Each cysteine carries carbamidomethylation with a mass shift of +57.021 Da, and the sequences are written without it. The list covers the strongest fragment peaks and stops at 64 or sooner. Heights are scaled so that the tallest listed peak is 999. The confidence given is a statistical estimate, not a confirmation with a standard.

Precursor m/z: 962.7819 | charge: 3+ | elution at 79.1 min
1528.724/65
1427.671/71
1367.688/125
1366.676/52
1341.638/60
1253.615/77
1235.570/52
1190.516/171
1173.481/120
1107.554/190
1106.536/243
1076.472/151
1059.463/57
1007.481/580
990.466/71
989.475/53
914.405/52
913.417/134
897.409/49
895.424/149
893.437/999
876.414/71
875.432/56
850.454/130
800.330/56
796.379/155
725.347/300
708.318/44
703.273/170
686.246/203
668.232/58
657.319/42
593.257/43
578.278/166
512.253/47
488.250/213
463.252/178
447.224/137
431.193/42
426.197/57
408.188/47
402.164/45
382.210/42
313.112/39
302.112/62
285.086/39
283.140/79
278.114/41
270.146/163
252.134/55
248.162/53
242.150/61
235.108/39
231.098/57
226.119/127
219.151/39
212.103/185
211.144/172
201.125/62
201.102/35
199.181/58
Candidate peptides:
  WDTEGNPLYNPATSSFVNPAFDNTTK: 0.99
Elemental formula: C129H184N32O44
Cleavages seen: 17 of 25
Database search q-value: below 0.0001
Precursor neutral mass: 2885.324 Da
Residues the ladder does not order: W1-D2, T3-N6, P11-A12, N23-T24, T25-K26
Ion assignments: 248.162 [y2]; 463.252 [y4]; 578.278 [y5]; 725.347 [y6]; 796.379 [y7]; 893.437 [y8]; 447.224 [y8^2]; 1007.481 [y9]; 1106.536 [y10]; 1253.615 [y11]; 1427.671 [y13]; 1528.724 [y14]; 302.112 [b2]; 703.273 [b6]; 800.330 [b7]; 913.417 [b8]; 1076.472 [b9]; 1190.516 [b10]; 708.318 [y6-NH3]; 875.432 [y8-H2O]; 876.414 [y8-NH3]; 989.475 [y9-H2O]; 990.466 [y9-NH3]; 897.409 [y17-NH3^2]; 1341.638 [y25-H2O^2]; 686.246 [b6-NH3]; 1173.481 [b10-NH3]; 211.144 [int(PL)]; 212.103 [int(NP)]; 231.098 [int(TE)]; 235.108 [int(SF)]; 252.134 [int(PAT-H2O)]; 270.146 [int(PAT)]; 278.114 [int(YN)]; 283.140 [int(NPA)]; 382.210 [int(GNPL)]; 402.164 [int(TEGN)]; 431.193 [int(PAFD)]; 488.250 [int(NPLY)]

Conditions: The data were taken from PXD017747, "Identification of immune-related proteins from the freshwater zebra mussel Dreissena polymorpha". Species sampled: Dreissena polymorpha. Protein cleavage by trypsin. The instrument used was Q Exactive HF.